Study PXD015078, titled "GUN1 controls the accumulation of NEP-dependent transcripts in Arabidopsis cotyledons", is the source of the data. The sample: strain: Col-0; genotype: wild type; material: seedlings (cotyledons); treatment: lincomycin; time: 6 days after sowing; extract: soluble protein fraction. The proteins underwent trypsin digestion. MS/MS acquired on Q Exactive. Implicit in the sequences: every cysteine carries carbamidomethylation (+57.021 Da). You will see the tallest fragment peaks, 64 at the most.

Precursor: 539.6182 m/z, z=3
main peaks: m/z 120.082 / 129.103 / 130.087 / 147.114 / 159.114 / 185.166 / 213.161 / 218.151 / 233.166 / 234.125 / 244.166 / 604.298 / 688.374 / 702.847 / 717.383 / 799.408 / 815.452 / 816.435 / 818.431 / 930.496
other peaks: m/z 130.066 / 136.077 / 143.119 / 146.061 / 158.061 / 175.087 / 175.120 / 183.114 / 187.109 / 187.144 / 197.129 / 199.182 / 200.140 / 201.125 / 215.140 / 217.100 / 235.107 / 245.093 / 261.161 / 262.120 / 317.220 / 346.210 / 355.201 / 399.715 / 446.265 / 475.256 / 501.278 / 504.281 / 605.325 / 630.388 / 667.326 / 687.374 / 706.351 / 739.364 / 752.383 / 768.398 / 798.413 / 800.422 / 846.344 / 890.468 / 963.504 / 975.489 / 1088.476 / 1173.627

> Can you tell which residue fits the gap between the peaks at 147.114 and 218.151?
The difference is 71.037, which corresponds to alanine (A), residue mass 71.037.

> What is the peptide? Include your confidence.
LVACDKDANALEVAK, 0.99

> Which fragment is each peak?
ion	m/z
y1-H2O	129.103
y1-NH3	130.087
y1	147.114
y3++	159.114
a2	185.166
y2-H2O	200.140
y2-NH3	201.125
b2	213.161
y2	218.151
y3	317.220
y4	446.265
y6	630.388
y12++	667.326
y13++	702.847
y14++	752.383
y9	930.496
y11	1173.627